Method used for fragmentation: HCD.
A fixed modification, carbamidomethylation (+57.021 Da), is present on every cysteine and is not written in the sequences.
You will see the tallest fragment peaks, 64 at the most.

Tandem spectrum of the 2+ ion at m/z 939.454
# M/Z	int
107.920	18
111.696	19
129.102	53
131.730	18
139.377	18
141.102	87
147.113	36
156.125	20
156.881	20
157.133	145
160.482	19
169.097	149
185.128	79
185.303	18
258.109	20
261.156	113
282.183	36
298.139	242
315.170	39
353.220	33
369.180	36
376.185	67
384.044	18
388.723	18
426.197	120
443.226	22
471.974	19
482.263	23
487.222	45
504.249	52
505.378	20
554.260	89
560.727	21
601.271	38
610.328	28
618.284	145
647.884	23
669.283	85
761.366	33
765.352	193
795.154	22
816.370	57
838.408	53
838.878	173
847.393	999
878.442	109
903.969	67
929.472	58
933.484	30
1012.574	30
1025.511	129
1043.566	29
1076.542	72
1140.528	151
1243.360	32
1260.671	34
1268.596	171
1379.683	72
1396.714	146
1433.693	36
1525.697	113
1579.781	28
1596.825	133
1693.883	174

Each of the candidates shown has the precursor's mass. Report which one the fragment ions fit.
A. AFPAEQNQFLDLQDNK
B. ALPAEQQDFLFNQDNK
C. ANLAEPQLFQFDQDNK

Answer B: ALPAEQQDFLFNQDNK. Count of matched b and y ions: 4 for A, 17 for B and 5 for C.

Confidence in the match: 99%
Fragment ions:
147.113  y1
261.156  y2
376.185  y3
504.249  y4
618.284  y5
765.352  y6
878.442  y7
1025.511  y8
1140.528  y9
1268.596  y10
1525.697  y12
847.393  y14 2+
185.128  b2
282.183  b3
353.220  b4
482.263  b5
610.328  b6
129.102  y1-H2O
487.222  y4-NH3
838.878  y14-NH3 2+
157.133  a2
141.102  int PA-CO
169.097  int PA
258.109  int EQ
298.139  int PAE
426.197  int PAEQ
554.260  int PAEQQ
669.283  int PAEQQD